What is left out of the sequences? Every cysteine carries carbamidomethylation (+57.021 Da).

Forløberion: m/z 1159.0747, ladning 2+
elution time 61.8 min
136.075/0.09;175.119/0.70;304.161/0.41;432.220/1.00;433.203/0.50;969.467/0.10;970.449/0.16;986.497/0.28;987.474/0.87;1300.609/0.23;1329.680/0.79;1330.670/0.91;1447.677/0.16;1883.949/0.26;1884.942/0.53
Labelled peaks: y1 = 175.119, y2 = 304.161, y3 = 433.203, y8 = 987.474, y11 = 1300.609, y12 = 1447.677, b12 = 1329.680, b17 = 1883.949, y8-H2O = 969.467, y8-NH3 = 970.449, b17 isotope = 1884.942
Match: AVSNEIVRFPTDQLTPDQ[+0.9840]ER picked at isotope +1
Estimated confidence: 0.85
Mods: deamidation on Q18
Chemical formula: C99H158N28O36
Theoretical neutral mass: 2315.1394 Da
Bonds covered: 6 of 19
Protein match: Myeloperoxidase (MPO, P05164)
Residues: 229-248

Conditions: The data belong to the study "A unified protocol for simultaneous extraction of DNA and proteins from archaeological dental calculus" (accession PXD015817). The origin of the sample is Homo sapiens. Recorded for this sample: material: archaeological dental calculus. The digestion used trypsin. The instrument was Q Exactive.